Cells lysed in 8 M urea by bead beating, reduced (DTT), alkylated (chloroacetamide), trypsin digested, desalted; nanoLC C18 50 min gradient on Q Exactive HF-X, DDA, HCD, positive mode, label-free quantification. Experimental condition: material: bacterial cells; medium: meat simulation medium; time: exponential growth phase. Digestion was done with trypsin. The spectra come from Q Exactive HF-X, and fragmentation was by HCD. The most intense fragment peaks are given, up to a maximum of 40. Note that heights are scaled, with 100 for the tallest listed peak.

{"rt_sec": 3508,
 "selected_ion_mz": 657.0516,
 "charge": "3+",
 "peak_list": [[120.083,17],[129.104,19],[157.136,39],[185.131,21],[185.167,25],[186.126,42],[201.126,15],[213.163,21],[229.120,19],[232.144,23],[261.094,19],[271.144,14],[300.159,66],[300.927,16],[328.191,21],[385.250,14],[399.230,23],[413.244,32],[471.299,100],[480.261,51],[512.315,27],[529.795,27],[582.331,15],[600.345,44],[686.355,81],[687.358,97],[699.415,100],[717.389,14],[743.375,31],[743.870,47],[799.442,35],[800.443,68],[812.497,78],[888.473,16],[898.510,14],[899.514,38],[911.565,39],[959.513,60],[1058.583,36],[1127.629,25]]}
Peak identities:
immonium F 120.08
y1-H2O 129.10
VL-CO internal 185.17
EV-CO internal 201.13
VL internal 213.16
EV internal 229.12
b2 261.09
y5 471.30
b9++ 480.26
b10++ 529.80
y6-H2O 582.33
y6 600.35
y7 699.42
y8 812.50
b8 888.47
y9 911.57
b9 959.51
b10 1058.58
Proposed peptide: MEVKPFGVAVVLVEPGGIK
P(correct): 0.90
PTMs: none
Precursor mass error: +10.7 ppm
Explained intensity: 47%
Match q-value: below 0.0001
Measured neutral mass: 1968.133 Da
Order taken from the database: M1-E2, V3-V8, P15-K19